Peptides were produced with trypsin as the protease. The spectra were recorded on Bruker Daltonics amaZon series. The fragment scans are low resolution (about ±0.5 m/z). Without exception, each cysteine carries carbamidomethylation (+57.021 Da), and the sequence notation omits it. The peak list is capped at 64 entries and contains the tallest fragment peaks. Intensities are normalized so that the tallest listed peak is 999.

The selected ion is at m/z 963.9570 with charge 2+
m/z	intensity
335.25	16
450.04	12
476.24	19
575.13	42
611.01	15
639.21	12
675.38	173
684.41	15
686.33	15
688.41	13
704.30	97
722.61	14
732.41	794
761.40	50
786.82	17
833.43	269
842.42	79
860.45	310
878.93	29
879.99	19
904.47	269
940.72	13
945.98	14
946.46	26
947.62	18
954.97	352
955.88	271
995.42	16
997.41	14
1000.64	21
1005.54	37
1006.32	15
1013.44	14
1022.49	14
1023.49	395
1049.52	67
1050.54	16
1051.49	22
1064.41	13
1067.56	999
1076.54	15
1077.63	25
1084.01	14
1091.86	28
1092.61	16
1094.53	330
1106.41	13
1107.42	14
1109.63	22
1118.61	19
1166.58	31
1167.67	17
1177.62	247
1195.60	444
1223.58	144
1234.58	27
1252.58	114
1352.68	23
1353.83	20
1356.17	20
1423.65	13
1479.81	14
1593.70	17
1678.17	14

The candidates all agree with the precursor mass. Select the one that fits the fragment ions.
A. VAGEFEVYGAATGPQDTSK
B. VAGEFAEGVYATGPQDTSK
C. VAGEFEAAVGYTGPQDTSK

Answer: B
b and y ions matched in the spectrum: 12 for A, 20 for B and 12 for C.

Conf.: 99%
Peak assignments:
* 335.25 = y3 +TSK
* 675.38 = y6 +PQD
* 732.41 = y7 +G
* 833.43 = y8 +T
* 904.47 = y9 +A
* 1067.56 = y10 +Y
* 1166.58 = y11 +V
* 1223.58 = y12 +G
* 1352.68 = y13 +E
* 878.93 = y17^2+
* 704.30 = b7
* 761.40 = b8 +G
* 860.45 = b9 +V
* 1023.49 = b10 +Y
* 1094.53 = b11 +A
* 1195.60 = b12 +T
* 1252.58 = b13 +G
* 1049.52 = y10-H2O
* 842.42 = b9-H2O
* 1005.54 = b10-H2O
* 1076.54 = b11-H2O
* 1177.62 = b12-H2O
* 1234.58 = b13-H2O
* 954.97 = precursor-H2O^2+
* 1167.67 = y11 13C
* 1353.83 = y13 13C